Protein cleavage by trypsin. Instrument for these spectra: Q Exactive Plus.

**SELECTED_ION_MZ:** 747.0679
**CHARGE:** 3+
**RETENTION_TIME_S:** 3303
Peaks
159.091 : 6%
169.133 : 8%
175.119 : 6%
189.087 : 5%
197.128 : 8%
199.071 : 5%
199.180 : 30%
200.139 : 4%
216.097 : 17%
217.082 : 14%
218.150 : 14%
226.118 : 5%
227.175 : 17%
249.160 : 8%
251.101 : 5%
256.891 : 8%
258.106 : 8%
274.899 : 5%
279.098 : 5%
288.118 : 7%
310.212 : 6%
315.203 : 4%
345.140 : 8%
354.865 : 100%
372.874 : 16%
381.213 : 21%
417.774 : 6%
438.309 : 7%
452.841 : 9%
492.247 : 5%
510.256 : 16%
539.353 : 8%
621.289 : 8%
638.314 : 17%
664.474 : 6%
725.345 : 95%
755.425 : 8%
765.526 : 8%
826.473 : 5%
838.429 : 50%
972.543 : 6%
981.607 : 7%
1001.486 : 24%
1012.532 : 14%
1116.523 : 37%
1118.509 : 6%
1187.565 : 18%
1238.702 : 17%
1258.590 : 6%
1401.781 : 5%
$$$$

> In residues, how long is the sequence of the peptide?
Number of residues: 20.

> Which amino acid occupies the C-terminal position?
Lysine, i.e. K.

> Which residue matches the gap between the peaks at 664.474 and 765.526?
Observed difference: 101.052. Matching residue: threonine (T). Residue mass: 101.048.

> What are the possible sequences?
LIKPVLTSEAADYISQEYAK
Certainty: 99%

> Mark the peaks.
y6+ at 725.345, y7+ at 838.429, y9+ at 1116.523, a2+ at 199.180, y8+ at 1001.486, y3+ at 381.213, y10+ at 1187.565, b12+ at 1238.702, y5+ at 638.314, internal SQ at 216.097, b2+ at 227.175, y4+ at 510.256, y2+ at 218.150, internal SE at 217.082, y5-NH3+ at 621.289, internal PV at 197.128, internal SQE at 345.140, b3-H2O++ at 169.133, internal QE at 258.106, b7+ at 765.526, internal SEA at 288.118, b9+ at 981.607, internal IKPV at 438.309, b8-H2O++ at 417.774, internal PVL at 310.212, y11+ at 1258.590, b6+ at 664.474, b13+ at 1401.781, internal DY at 279.098, internal DY-CO at 251.101, y4-H2O+ at 492.247, internal TS at 189.087, internal SE-H2O at 199.071, y2-H2O+ at 200.139